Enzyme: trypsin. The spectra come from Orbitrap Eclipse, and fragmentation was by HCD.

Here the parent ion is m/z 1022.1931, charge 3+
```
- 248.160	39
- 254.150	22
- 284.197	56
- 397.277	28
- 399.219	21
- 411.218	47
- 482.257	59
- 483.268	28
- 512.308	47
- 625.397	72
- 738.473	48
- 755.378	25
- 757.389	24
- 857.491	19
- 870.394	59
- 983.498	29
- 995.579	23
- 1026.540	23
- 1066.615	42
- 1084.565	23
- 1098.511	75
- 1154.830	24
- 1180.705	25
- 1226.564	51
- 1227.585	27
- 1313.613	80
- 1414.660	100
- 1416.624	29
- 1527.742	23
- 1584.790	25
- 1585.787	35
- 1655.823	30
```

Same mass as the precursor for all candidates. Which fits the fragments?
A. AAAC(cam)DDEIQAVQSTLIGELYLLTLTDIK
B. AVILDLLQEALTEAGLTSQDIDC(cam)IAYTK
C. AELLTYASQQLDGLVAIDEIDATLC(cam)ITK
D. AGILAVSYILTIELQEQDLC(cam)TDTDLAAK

B. b and y ions matched to peaks: 0 for A, 19 for B, 1 for C and 0 for D.

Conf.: high, 99%
Ions assigned: y2 = 248.160 | b3 = 284.197 | b4 = 397.277 | y3 = 411.218 | y4 = 482.257 | b5 = 512.308 | b6 = 625.397 | b7 = 738.473 | y6 = 755.378 | y7 = 870.394 | y8 = 983.498 | b9 = 995.579 | b10 = 1066.615 | y9 = 1098.511 | y10 = 1226.564 | y11 = 1313.613 | y12 = 1414.660 | y13 = 1527.742 | y15 = 1655.823